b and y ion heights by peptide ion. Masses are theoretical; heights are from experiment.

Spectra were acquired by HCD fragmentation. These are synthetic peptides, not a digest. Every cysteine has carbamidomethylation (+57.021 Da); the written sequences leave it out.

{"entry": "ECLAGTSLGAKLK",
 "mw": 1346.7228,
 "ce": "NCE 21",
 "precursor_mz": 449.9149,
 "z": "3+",
 "mz": [147.11,258.68,260.20,290.08,315.22,358.74,388.29,403.16,409.26,437.77,459.33,473.29,474.20,516.35,529.83,609.85,629.43,632.27,716.47,719.30,817.51,874.54,945.57],
 "intensity": [27,20,14,64,31,66,10,15,70,792,19,999,6,222,807,42,41,7,45,22,9,31,6],
 "ion": ["y1","y5++","y2","b2","y6++","y7++","y3","b3","y8++","y9++","y4","y10++","b4","y5","y11++","y12++","y6","b6","y7","b7","y8","y9","y10"]}

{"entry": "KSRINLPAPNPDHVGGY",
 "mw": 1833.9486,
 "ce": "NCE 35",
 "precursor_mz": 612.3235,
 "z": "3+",
 "mz": [182.08,216.13,239.10,243.16,296.12,300.18,356.73,372.24,372.67,395.19,405.25,429.69,440.77,478.22,485.32,489.30,513.74,532.25,546.32,562.26,599.36,647.28,652.36,712.45,720.89,744.33,809.50,827.44,858.37,880.54,955.43,1026.46,1091.63,1123.52],
 "intensity": [508,8,199,13,128,125,458,58,87,87,656,20,535,631,33,90,26,409,77,106,288,70,101,633,65,999,56,13,212,812,536,84,37,55],
 "ion": ["y1","b2","y2","b4++","y3","b5++","b6++","b3","y7++","y4","b7++","y8++","b8++","y9++","b4","b9++","y10++","y5","b10++","y11++","b5","y6","b12++","b6","b13++","y7","b7","b16++","y8","b8","y9","y10","b10","y11"]}

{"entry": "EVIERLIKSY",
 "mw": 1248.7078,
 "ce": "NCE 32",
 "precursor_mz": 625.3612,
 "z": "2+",
 "mz": [182.08,229.12,269.11,397.21,510.29,511.31,534.82,627.35,740.43,779.48,853.51,908.52,981.61,1021.60],
 "intensity": [999,278,459,334,32,98,520,157,245,97,646,216,517,465],
 "ion": ["y1","b2","y2","y3","y4","y8++","b9++","b5","b6","y6","b7","y7","b8","y8"]}

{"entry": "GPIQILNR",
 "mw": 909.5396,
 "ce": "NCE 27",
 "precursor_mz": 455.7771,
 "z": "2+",
 "mz": [155.08,175.12,268.17,289.16,322.20,378.74,396.22,402.25,427.27,509.31,515.33,622.39,643.39,756.47],
 "intensity": [615,60,170,129,10,24,112,372,146,45,571,15,999,384],
 "ion": ["b2","y1","b3","y2","y5++","y6++","b4","y3","y7++","b5","y4","b6","y5","y6"]}

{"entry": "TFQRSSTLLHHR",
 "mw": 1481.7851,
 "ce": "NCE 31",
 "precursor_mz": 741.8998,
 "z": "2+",
 "mz": [175.12,312.18,377.18,449.24,533.28,553.81,562.32,654.84,863.48,950.52,1034.56,1171.62,1308.68],
 "intensity": [999,260,79,144,186,120,103,95,149,372,252,438,609],
 "ion": ["y1","y2","b3","y3","b4","y9++","y4","b11++","y7","y8","b9","b10","b11"]}

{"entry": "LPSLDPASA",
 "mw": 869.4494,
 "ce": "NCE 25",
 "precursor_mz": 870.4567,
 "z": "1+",
 "mz": [177.09,211.14,248.12,298.18,345.18,411.26,460.20,526.29,573.29,623.34,660.32,694.38,757.37,781.41],
 "intensity": [9,45,6,56,399,49,120,999,29,21,16,188,130,153],
 "ion": ["y2","b2","y3","b3","y4","b4","y5","b5","y6","b6","y7","b7","y8","b8"]}

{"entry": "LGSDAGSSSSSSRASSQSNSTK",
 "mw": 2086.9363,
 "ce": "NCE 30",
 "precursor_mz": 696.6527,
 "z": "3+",
 "mz": [171.11,248.16,258.14,373.17,620.30,663.82,664.33,707.33,750.85,751.36,794.36,822.87,858.39,915.91,959.42,987.93],
 "intensity": [185,41,67,75,50,69,75,124,281,232,337,999,550,281,379,622],
 "ion": ["b2","y2","b3","b4","y12++","y13++","y6","y14++","y15++","y7","y16++","y17++","y18++","y19++","y20++","y21++"]}

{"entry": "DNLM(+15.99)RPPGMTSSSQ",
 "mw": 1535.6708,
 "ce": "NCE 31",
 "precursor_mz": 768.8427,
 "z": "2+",
 "mz": [147.08,230.08,234.11,321.14,343.16,408.17,490.20,509.22,514.74,565.26,608.78,640.26,646.30,652.29,654.31,695.81,743.35,794.33,891.39,897.42,1028.47,1047.49,1129.51,1194.52,1216.54,1303.58,1307.61,1390.61],
 "intensity": [999,638,973,204,332,146,104,149,70,147,52,18,729,48,26,49,78,104,741,114,390,344,279,220,295,298,26,207],
 "ion": ["y1","b2","y2","y3","b3","y4","b4","y5","b9++","b10++","b11++","y6","b5","b12++","y12++","b13++","b6","y8","y9","b8","b9","y10","b10","y11","b11","b12","y12","b13"]}

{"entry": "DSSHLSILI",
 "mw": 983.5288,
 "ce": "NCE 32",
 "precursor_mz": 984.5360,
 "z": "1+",
 "mz": [245.19,427.16,540.24,627.27,695.45,740.36,853.44,869.51],
 "intensity": [24,999,788,799,33,260,201,8],
 "ion": ["y2","b4","b5","b6","y6","b7","b8","y8"]}

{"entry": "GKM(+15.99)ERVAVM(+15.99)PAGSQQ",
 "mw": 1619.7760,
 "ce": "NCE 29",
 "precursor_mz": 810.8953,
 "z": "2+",
 "mz": [147.08,186.12,275.14,333.16,362.17,394.71,419.19,444.24,462.20,490.23,517.76,566.29,587.28,601.80,618.30,630.32,673.83,734.31,737.86,788.41,833.38,887.48,904.42,1003.49,1034.51,1159.59,1202.60,1259.62,1288.63,1346.66,1435.67,1474.71],
 "intensity": [158,62,163,9,72,3,127,10,17,33,144,47,999,151,54,119,128,178,250,125,26,386,17,11,706,20,178,109,14,85,17,31],
 "ion": ["y1","b2","y2","b3","y3","b7++","y4","b8++","b4","y5","b9++","b10++","y6","b11++","b5","b12++","b13++","y7","b14++","b7","y8","b8","y9","y10","b9","y11","b11","b12","y12","b13","y13","b14"]}